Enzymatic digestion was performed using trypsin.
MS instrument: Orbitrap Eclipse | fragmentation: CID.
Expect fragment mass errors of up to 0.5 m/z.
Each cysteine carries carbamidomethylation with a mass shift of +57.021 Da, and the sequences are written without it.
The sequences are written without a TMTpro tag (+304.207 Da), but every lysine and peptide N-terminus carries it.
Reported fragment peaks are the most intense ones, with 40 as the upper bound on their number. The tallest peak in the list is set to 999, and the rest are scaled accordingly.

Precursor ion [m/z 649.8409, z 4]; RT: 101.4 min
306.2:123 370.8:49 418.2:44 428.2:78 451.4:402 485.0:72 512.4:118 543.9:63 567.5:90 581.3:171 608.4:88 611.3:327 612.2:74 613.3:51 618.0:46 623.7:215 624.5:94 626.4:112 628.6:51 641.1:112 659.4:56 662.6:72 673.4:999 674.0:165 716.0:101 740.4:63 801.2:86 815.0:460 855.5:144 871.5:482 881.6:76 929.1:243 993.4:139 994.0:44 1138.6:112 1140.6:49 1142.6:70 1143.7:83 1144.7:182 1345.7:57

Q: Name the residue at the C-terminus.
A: That is lysine (K).

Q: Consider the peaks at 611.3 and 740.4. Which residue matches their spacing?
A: The spacing of 129.1 matches glutamate (E), whose residue mass is 129.0.

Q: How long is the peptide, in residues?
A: Residue count: 16.

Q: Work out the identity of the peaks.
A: y1 at 451.4, y2 at 611.3, y2^2 at 306.2, y3 at 740.4, y3^2 at 370.8, y4 at 855.5, y4^2 at 428.2, y5^2 at 485.0, y7^2 at 626.4, b7^2 at 567.5, b8^2 at 623.7, b9 at 1345.7, b9^2 at 673.4, b11^2 at 815.0, b12^2 at 871.5, b13^2 at 929.1, b14^2 at 993.4, y2+i at 612.2

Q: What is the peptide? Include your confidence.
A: YQGHVEDLVPWIDECK
P(correct): 99%
Other candidates: none

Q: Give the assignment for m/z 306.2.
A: The ion at m/z 306.2 is y2^2, corresponding to the last 2 residues (CK), charge 2+.